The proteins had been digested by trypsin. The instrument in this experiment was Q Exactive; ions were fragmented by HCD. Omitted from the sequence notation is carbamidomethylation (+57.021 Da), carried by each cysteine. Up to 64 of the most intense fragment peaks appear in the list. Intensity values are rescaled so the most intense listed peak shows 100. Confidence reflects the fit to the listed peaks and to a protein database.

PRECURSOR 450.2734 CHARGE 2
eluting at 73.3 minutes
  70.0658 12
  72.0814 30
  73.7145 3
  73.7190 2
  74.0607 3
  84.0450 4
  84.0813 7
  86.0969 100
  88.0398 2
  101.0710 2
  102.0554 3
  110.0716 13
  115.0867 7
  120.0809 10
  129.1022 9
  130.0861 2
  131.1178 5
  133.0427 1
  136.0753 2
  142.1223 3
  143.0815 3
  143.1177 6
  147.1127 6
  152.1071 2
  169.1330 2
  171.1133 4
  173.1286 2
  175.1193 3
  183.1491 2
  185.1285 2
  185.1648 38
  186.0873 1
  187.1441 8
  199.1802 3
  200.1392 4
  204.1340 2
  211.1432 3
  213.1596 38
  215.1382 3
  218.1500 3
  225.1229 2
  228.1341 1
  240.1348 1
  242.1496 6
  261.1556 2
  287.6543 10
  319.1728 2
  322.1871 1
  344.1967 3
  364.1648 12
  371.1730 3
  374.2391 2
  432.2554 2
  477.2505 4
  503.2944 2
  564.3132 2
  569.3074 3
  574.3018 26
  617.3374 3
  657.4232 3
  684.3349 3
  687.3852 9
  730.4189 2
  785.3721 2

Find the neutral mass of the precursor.
898.532 Da, found by subtracting 1.00728 from the m/z and multiplying the difference by 2.

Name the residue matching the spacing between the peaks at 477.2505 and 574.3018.
The gap amounts to 97.0513; the matching residue is proline (P) at residue mass 97.0528.

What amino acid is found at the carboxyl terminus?
That is lysine (K).

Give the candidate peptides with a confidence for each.
#1 VLLPLCGK, probability 99%

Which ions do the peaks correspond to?
| m/z | ion |
|---|---|
| 70.0658 | imm(P) |
| 72.0814 | imm(V) |
| 84.0813 | imm(K-NH3) |
| 86.0969 | imm(L/I) |
| 129.1022 | y1-H2O |
| 130.0861 | y1-NH3 |
| 133.0427 | imm(C(cam)) |
| 147.1127 | y1 |
| 183.1491 | LP-CO internal |
| 185.1648 | a2 |
| 204.1340 | y2 |
| 211.1432 | LP internal |
| 213.1596 | b2 |
| 287.6543 | y5 2+ |
| 344.1967 | y6 2+ |
| 364.1648 | y3 |
| 371.1730 | PLC internal |
| 477.2505 | y4 |
| 574.3018 | y5 |
| 687.3852 | y6 |

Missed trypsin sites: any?
No, none.